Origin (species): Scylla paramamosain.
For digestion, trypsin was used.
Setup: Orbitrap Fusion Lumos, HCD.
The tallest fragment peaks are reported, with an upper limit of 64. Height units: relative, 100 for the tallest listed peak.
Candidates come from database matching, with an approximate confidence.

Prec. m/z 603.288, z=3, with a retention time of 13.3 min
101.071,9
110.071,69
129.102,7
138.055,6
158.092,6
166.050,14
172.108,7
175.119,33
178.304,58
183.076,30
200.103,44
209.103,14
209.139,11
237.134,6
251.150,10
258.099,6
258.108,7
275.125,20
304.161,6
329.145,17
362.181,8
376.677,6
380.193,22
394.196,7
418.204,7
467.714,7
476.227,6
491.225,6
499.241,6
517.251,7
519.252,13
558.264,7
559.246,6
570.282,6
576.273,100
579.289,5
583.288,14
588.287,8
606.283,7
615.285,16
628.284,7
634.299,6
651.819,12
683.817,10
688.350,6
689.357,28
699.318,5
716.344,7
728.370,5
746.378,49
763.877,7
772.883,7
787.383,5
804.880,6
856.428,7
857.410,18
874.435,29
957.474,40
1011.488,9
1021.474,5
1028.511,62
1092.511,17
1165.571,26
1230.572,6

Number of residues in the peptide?
Number of residues: 16.

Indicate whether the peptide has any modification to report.
Yes, it carries oxidation on M8.

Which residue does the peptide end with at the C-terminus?
Arginine, symbol R.

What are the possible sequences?
AQELHHAM(ox)QGIGTNER
Match confidence: 99%
Other candidates: none found

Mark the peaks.
m/z 576.27: y5
m/z 110.07: Imm-H
m/z 1028.51: y10-CH4SO
m/z 746.38: y7
m/z 200.10: b2
m/z 957.47: y9-CH4SO
m/z 175.12: y1
m/z 183.08: b2-NH3
m/z 874.44: y8
m/z 689.36: y6
m/z 1165.57: y11-CH4SO
m/z 380.19: internal ELH
m/z 275.13: internal HH
m/z 857.41: y8-NH3
m/z 1092.51: y10
m/z 329.15: b3
m/z 615.29: y11++
m/z 209.10: internal HA
m/z 583.29: y11-CH4SO++
m/z 519.25: y4
m/z 651.82: y12-CH4SO++
m/z 251.15: internal LH
m/z 683.82: y12++
m/z 101.07: Imm-Q
m/z 362.18: internal ELH-H2O
m/z 558.26: y5-H2O
m/z 716.34: b6
m/z 856.43: y8-H2O
m/z 258.11: internal QE
m/z 517.25: internal ELHH
m/z 606.28: y11-H2O++
m/z 772.88: y14-CH4SO++
m/z 467.71: b8++
m/z 172.11: a2
m/z 418.20: y3
m/z 394.20: b7++
m/z 304.16: y2
m/z 688.35: a6
m/z 804.88: y14++
m/z 158.09: y1-NH3
m/z 559.25: y5-NH3
m/z 699.32: b6-NH3
m/z 579.29: b5
m/z 787.38: b7
m/z 1021.47: y9
m/z 728.37: y7-H2O

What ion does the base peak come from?
The annotation at m/z 576.273 is y5, which stands for the last 5 residues (GTNER), charge 1+.

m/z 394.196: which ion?
At m/z 394.196 the ion is b7++, which denotes the first 7 residues (AQELHHA), charge 2+.

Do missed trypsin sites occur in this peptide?
There are none.